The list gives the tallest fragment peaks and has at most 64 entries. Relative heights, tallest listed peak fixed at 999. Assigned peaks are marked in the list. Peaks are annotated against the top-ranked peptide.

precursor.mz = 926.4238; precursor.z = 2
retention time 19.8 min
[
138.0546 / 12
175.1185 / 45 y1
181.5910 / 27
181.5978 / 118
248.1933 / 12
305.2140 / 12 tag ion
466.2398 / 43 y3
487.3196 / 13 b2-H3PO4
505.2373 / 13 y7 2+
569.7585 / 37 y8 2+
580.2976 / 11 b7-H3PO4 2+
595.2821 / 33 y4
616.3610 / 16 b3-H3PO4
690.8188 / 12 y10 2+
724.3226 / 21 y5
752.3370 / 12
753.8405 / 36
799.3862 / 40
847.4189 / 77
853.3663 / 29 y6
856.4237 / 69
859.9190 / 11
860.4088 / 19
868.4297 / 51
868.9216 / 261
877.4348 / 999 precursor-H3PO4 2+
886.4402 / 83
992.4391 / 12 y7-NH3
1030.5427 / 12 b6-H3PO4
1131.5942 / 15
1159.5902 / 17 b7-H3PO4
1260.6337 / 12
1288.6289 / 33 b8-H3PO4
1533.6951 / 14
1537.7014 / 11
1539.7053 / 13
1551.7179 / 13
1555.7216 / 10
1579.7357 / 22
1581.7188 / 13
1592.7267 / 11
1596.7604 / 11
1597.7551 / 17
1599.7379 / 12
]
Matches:
1. (+304.21)-S(+79.97)IEEREEEYQR (confident)
Chemical formula: C68[13C]7H120N19[15N]2O31P | Theoretical neutral mass: 1850.8372 Da | Matched intensity: 58% | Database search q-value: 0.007

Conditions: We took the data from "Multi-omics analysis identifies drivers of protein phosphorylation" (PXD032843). This one is from Mus musculus. Experimental condition: strain: Collaborative Cross strains (mixed in multiplex); material: heart; treatment: fasted 6 hours; extract: Fe-NTA phosphopeptide enrichment; multiplexed samples: male and female mice of 58 Collaborative Cross strains plus pooled reference. The protease used was trypsin. Fragmentation = HCD.